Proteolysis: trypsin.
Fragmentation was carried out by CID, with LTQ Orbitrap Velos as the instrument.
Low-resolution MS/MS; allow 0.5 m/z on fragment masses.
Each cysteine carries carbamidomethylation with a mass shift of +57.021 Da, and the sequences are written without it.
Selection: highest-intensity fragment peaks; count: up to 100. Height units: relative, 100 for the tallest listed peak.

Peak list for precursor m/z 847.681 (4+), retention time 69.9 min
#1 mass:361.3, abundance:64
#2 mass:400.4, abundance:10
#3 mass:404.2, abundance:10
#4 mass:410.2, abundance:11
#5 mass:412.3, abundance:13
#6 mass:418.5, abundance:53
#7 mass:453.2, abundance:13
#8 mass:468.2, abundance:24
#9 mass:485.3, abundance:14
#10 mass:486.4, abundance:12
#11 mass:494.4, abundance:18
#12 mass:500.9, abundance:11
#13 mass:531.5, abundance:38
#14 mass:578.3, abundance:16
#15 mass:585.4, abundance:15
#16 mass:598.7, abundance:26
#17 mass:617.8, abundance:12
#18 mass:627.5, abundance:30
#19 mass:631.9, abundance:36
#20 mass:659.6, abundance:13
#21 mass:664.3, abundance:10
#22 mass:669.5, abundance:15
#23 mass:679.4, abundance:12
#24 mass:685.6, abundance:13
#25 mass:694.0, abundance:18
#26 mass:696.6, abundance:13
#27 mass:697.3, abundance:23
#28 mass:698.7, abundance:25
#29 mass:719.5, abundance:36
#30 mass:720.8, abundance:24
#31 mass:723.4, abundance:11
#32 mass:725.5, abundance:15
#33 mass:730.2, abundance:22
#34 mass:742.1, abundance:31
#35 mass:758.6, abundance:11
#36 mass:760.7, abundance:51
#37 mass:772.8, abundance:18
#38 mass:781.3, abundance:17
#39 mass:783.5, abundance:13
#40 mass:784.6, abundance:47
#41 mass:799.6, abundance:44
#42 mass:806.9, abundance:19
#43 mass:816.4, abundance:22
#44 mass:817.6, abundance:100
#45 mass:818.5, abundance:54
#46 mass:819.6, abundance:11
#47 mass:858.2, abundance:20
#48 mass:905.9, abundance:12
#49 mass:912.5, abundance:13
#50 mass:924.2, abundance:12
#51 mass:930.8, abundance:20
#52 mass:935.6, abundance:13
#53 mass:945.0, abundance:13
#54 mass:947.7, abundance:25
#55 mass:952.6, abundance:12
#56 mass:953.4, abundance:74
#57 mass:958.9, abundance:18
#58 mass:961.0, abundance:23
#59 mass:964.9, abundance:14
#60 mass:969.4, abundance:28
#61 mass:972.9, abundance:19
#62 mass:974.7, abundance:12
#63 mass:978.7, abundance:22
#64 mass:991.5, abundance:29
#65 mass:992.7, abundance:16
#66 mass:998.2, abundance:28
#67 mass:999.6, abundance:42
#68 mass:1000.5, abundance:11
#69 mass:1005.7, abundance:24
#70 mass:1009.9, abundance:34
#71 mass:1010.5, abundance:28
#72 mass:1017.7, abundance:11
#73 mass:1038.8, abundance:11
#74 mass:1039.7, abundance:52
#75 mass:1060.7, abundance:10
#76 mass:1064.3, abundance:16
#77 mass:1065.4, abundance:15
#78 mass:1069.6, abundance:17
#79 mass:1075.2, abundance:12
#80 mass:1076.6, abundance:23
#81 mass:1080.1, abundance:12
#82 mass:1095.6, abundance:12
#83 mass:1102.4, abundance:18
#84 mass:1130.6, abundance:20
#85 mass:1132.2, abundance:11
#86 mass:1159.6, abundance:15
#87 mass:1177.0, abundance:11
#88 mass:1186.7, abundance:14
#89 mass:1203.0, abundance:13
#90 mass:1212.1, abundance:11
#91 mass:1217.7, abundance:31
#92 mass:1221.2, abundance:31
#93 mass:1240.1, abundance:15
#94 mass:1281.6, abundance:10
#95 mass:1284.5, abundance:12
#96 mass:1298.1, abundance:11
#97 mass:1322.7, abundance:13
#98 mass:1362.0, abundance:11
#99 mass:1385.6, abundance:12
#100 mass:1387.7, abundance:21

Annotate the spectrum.
- 361.3: y3 +TLK
- 418.5: y4 +G
- 531.5: y5 +I
- 659.6: y6 +Q
- 760.7: y7 +T
- 817.6: y8 +G
- 930.8: y9 +I
- 1017.7: y10 +S
- 1009.9: b28^3
- 818.5: y8 isotope

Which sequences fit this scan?
QQCDNSHKTPFISPLLASQSMSIGTQIGTLK
How sure: secure, 99%
Close rivals: nothing close

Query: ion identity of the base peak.
The peak at m/z 817.6 is y8: the last 8 residues (GTQIGTLK), charge 1+.

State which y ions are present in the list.
y3, y4, y5, y6, y7, y8, y9 and y10.

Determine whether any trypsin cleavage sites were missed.
The number of missed sites is 1: after K8.